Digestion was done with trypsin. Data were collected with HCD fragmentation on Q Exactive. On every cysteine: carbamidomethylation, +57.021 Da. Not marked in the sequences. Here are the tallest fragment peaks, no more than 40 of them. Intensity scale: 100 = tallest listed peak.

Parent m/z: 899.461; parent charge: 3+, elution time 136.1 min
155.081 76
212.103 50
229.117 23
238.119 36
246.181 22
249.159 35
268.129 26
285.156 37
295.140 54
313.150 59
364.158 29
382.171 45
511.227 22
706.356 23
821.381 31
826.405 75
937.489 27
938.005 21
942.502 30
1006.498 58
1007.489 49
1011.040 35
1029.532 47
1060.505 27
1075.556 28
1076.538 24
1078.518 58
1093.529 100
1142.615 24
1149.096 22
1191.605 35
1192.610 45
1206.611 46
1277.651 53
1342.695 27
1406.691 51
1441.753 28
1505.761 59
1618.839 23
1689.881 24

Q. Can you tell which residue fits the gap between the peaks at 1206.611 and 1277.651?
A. Between the peaks lies a gap of 71.040, matching alanine (A), for which the residue mass is 71.037.

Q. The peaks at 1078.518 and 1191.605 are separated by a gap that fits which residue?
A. Gap of 113.087 observed, consistent with residue mass 113.084 for leucine or isoleucine (L/I).

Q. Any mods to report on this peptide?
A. Yes, namely oxidation on M21.

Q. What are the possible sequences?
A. {"GPGTSFEFALAIVEALSGKDM[Oxidation]ANQVK": "almost certain, 99%"}

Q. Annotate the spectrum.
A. 246.181 -> y2 +VK | 706.356 -> y6 | 821.381 -> y7 +D | 1006.498 -> y9 +GK | 1093.529 -> y10 +S | 1206.611 -> y11 +L | 1277.651 -> y12 +A | 1406.691 -> y13 +E | 1505.761 -> y14 +V | 1618.839 -> y15 +I | 1689.881 -> y16 +A | 1011.040 -> y19²⁺ +FAL | 1075.556 -> y20²⁺ +E | 1149.096 -> y21²⁺ +F | 1192.610 -> y22²⁺ +S | 155.081 -> b2 +GP | 212.103 -> b3 +G | 313.150 -> b4 +T | 1007.489 -> b10 | 1078.518 -> b11 +A | 1191.605 -> b12 +I | 942.502 -> y9-CH4SO | 1029.532 -> y10-CH4SO | 1142.615 -> y11-CH4SO | 1342.695 -> y13-CH4SO | 295.140 -> b4-H2O | 382.171 -> b5-H2O | 1060.505 -> b11-H2O | 285.156 -> a4 | 229.117 -> int VE

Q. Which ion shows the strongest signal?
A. m/z 1093.529 is y10: the last 10 residues (SGKDMANQVK), charge 1+.

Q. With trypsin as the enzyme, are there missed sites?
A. 1 (after K19).